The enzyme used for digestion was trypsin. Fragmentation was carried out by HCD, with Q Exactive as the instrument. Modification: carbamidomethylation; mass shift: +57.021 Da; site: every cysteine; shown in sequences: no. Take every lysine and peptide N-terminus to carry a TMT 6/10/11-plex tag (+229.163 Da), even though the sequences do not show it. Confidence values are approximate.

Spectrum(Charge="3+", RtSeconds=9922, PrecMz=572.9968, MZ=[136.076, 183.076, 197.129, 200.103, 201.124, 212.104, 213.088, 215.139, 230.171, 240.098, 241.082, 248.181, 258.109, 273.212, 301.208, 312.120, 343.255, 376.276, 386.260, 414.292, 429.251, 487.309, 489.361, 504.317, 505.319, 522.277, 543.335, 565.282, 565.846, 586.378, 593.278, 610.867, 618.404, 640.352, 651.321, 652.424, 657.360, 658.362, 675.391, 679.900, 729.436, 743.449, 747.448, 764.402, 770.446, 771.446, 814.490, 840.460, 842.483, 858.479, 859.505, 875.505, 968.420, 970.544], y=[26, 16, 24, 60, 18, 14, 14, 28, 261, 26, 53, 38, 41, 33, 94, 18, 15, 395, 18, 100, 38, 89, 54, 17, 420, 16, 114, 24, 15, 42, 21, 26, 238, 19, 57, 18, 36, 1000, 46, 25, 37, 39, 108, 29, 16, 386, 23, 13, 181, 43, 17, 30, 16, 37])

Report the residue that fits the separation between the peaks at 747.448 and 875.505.
Here the gap is 128.057, a match for glutamine (Q) with its residue mass of 128.059.

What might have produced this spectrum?
ALEDLAQELEK 99%

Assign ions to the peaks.
int AQ at 200.103, whole tag at 230.171, int QE-H2O at 240.098, int QE at 258.109, a1 at 273.212, b1 at 301.208, y1 at 376.276, b2 at 414.292, y5-H2O++ at 429.251, y2-H2O at 487.309, y2 at 505.319, b3 at 543.335, y3 at 618.404, b4-H2O at 640.352, b4 at 658.362, y4-H2O at 729.436, a5 at 743.449, y4 at 747.448, b5 at 771.446, a6 at 814.490, b6 at 842.483, y5-NH3 at 858.479, y5 at 875.505, b7 at 970.544